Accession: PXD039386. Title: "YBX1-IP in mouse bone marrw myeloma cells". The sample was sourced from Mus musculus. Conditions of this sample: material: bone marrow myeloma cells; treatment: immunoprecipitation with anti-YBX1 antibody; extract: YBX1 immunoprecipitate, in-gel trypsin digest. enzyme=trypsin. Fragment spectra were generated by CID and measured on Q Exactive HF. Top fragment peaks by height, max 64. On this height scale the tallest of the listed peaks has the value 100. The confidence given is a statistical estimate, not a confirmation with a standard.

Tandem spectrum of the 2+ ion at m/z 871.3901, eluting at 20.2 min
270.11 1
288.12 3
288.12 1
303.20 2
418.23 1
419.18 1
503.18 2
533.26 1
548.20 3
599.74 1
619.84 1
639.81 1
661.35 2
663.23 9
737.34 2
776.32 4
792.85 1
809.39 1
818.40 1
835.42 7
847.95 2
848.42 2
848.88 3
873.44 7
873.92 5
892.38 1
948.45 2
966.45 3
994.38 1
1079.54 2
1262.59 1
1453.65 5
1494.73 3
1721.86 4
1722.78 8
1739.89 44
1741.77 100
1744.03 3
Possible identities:
1. [+57.0215]-TEMEDLMSSKDDVGK	likely
Measured neutral mass: 1740.766 Da
Peak identities:
ion	m/z
y3	303.20
y4	418.23
y5	533.26
y6	661.35
y8	835.42
y9	966.45
y10	1079.54
b2	288.12
b4	548.20
b5	663.23
b6	776.32
b8	994.38
y8-NH3	818.40
y9-H2O	948.45
b2-H2O	270.11
precursor	1741.77